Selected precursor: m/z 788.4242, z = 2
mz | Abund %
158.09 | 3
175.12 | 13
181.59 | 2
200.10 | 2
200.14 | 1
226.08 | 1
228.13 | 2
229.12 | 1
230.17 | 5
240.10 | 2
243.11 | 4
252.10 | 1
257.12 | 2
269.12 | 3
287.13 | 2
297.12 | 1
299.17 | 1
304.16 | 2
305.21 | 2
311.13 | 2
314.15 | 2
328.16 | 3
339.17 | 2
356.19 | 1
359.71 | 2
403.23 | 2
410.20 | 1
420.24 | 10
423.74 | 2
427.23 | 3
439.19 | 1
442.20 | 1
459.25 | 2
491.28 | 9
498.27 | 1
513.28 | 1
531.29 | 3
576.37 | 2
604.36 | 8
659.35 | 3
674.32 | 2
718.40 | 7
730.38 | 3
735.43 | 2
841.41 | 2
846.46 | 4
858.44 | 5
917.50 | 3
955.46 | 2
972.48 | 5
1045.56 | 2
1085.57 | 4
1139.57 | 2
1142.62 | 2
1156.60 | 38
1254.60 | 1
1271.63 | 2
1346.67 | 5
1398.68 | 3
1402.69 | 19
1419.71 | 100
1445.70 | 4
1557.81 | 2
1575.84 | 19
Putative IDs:
1) (+304.21)-DALNQAQQVER | very strong
Formula: C59[13C]7H111N19[15N]2O23; Error: +0.1 ppm; Backbone bonds with an ion: 10 of 10; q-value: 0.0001; Neutral mass: 1574.834 Da
Matched peaks: y1-NH3 = 158.09; y1 = 175.12; y2-NH3 = 287.13; internal-ALN = 299.17; y2 = 304.16; whole tag = 305.21; internal-NQA = 314.15; internal-QAQ = 328.16; internal-LNQ = 356.19; y3 = 403.23; b1 = 420.24; internal-ALNQ = 427.23; internal-NQAQ = 442.20; b2 = 491.28; y4-H2O = 513.28; y4 = 531.29; a3 = 576.37; b3 = 604.36; y5 = 659.35; b4 = 718.40; y6 = 730.38; y7-NH3 = 841.41; b5 = 846.46; y7 = 858.44; b6 = 917.50; y8-NH3 = 955.46; y8 = 972.48; b7 = 1045.56; y9 = 1085.57; y10-NH3 = 1139.57; y10 = 1156.60; precursor = 1575.84

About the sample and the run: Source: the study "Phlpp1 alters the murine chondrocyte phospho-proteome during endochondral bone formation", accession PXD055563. Sample organism: Mus musculus. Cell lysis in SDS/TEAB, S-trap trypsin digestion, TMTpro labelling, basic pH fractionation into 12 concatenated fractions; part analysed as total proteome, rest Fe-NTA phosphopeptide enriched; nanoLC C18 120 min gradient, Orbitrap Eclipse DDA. Experimental condition: material: chondrocytes; extract: total protein (unenriched); fraction: 04. Digested with trypsin.